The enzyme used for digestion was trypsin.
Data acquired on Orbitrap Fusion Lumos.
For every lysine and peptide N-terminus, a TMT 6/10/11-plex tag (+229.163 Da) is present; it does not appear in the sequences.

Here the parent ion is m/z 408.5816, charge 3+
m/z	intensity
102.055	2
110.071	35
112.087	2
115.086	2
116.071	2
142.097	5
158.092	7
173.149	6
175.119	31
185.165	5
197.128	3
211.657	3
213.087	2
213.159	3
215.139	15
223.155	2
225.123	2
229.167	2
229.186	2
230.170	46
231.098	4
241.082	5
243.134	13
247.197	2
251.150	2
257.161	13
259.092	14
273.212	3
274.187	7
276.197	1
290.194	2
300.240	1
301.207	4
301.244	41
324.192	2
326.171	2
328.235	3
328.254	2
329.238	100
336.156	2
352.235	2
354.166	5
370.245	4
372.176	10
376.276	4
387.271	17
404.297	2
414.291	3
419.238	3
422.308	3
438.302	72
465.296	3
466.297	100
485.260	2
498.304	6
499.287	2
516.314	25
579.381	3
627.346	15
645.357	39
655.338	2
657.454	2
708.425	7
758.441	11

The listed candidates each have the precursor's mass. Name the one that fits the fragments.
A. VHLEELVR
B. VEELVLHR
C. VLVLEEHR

It's A: VHLEELVR. b and y ions matched to peaks: 12 for A, 2 for B and 2 for C.

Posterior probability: 99%
Peak labels: 175.119 = y1, 274.187 = y2, 387.271 = y3, 516.314 = y4, 645.357 = y5, 758.441 = y6, 329.238 = b1, 466.297 = b2, 579.381 = b3, 290.194 = b3^2+, 708.425 = b4, 419.238 = b5^2+, 158.092 = y1-NH3, 257.161 = y2-NH3, 370.245 = y3-NH3, 498.304 = y4-H2O, 499.287 = y4-NH3, 627.346 = y5-H2O, 301.244 = a1, 438.302 = a2, 185.165 = internal LV-CO, 213.159 = internal LV, 215.139 = internal LE-CO, 223.155 = internal HL-CO, 225.123 = internal LE-H2O, 231.098 = internal EE-CO, 241.082 = internal EE-H2O, 243.134 = internal LE, 251.150 = internal HL, 259.092 = internal EE, 354.166 = internal LEE-H2O, 372.176 = internal LEE, 485.260 = internal LEEL, 102.055 = imm E, 110.071 = imm H, 112.087 = imm R-NH3, 230.170 = whole tag